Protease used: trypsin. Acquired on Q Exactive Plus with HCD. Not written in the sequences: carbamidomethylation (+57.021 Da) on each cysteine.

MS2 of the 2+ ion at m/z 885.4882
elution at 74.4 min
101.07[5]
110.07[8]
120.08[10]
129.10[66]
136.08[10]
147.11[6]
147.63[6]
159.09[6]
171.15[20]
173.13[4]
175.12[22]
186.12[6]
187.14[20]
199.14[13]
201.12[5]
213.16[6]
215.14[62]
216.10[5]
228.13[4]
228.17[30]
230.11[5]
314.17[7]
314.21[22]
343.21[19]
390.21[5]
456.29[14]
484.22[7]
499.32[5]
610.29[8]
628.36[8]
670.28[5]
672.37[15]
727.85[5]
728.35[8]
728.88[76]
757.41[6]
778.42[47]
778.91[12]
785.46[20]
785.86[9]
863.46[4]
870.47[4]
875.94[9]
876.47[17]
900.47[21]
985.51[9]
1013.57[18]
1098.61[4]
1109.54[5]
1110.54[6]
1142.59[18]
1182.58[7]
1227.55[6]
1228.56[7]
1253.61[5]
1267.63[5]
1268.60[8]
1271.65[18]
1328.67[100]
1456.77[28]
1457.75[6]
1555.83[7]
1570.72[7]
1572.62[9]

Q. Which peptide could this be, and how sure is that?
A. TLVKGEELDISELPAR
How sure: confident, 99%

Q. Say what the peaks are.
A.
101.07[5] [unassigned]
110.07[8] [unassigned]
120.08[10] [unassigned]
129.10[66] [unassigned]
136.08[10] [unassigned]
147.11[6] [unassigned]
147.63[6] [unassigned]
159.09[6] [unassigned]
171.15[20] [unassigned]
173.13[4] [internal IS-CO]
175.12[22] [y1+]
186.12[6] [internal KG]
187.14[20] [a2+]
199.14[13] [unassigned]
201.12[5] [internal IS]
213.16[6] [internal LV]
215.14[62] [b2+]
216.10[5] [unassigned]
228.13[4] [unassigned]
228.17[30] [internal VK]
230.11[5] [unassigned]
314.17[7] [unassigned]
314.21[22] [b3+]
343.21[19] [y3+]
390.21[5] [unassigned]
456.29[14] [y4+]
484.22[7] [unassigned]
499.32[5] [b5+]
610.29[8] [unassigned]
628.36[8] [b6+]
670.28[5] [unassigned]
672.37[15] [y6+]
727.85[5] [unassigned]
728.35[8] [unassigned]
728.88[76] [y13++]
757.41[6] [b7+]
778.42[47] [y14++]
778.91[12] [unassigned]
785.46[20] [y7+]
785.86[9] [unassigned]
863.46[4] [unassigned]
870.47[4] [unassigned]
875.94[9] [unassigned]
876.47[17] [precursor-H2O++]
900.47[21] [y8+]
985.51[9] [b9+]
1013.57[18] [y9+]
1098.61[4] [b10+]
1109.54[5] [unassigned]
1110.54[6] [unassigned]
1142.59[18] [y10+]
1182.58[7] [unassigned]
1227.55[6] [unassigned]
1228.56[7] [unassigned]
1253.61[5] [unassigned]
1267.63[5] [unassigned]
1268.60[8] [unassigned]
1271.65[18] [y11+]
1328.67[100] [y12+]
1456.77[28] [y13+]
1457.75[6] [unassigned]
1555.83[7] [y14+]
1570.72[7] [unassigned]
1572.62[9] [unassigned]

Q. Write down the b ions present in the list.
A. b2, b3, b5, b6, b7, b9 and b10.